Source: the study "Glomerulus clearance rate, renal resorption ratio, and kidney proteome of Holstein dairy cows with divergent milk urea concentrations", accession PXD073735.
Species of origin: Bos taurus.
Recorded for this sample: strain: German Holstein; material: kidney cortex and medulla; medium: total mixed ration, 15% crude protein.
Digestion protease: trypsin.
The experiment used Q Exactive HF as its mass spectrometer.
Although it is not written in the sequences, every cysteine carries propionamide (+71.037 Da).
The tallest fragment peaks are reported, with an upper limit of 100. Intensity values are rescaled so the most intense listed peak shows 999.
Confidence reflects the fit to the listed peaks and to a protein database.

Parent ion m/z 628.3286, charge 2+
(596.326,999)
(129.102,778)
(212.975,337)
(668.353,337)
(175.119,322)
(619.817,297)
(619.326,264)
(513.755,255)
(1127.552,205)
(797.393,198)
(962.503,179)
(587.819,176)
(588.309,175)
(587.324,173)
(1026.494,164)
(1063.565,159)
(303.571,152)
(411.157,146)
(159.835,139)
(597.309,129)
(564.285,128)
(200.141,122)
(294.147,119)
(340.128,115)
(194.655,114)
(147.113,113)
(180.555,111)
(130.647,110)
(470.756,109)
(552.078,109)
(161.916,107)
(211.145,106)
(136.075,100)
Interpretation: KTTQEAFM(ox)KR - near certain
Bond coverage: 6 of 9
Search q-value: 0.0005
Species: Bos taurus
Residues whose order the peaks leave open: T3-Q4, F7-K9
Ion assignments: precursor-CH4SO++ (596.326); y5 (668.353); y1 (175.119); precursor-NH3++ (619.817); precursor-H2O++ (619.326); y8++ (513.755); y9 (1127.552); y6 (797.393); y8-CH4SO (962.503); b5 (588.309); y8 (1026.494); y4 (597.309); y9++ (564.285)